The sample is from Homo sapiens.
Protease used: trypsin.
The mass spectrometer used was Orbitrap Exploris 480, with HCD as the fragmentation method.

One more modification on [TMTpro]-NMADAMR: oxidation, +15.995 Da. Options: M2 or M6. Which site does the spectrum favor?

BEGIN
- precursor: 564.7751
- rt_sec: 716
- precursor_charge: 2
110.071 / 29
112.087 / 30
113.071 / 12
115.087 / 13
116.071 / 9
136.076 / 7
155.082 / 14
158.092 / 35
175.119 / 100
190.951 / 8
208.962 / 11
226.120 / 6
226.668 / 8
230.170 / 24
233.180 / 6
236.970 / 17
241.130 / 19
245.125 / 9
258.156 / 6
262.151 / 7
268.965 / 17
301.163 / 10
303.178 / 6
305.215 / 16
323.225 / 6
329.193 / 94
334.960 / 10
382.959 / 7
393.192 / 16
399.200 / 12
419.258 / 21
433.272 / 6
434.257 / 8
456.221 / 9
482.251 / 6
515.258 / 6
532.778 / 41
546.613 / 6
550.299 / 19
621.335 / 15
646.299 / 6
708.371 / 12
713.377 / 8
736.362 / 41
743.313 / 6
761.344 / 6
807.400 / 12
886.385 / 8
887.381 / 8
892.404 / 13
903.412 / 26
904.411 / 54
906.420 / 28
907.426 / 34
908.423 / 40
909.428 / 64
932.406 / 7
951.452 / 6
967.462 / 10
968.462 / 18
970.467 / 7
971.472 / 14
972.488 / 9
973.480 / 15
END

What is seen for y3+ at 393.192, b2+ at 550.299 and b4+ at 736.362 fits M6 and does not fit M2. M6 is the modified position, so the peptide reads [TMTpro]-NMADAM[Oxidation]R.

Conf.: near certain, 99%
Peaks accounted for: y1+ at 175.12; y3+ at 393.19; b1+ at 419.26; b2+ at 550.30; b3+ at 621.34; b4+ at 736.36; b5+ at 807.40; y1-NH3+ at 158.09; y2-CH4SO+ at 258.16; y3-CH4SO+ at 329.19; y5-CH4SO+ at 515.26; y6-CH4SO+ at 646.30; a4+ at 708.37; precursor-CH4SO++ at 532.78; imm R-NH3 at 112.09; whole tag at 305.22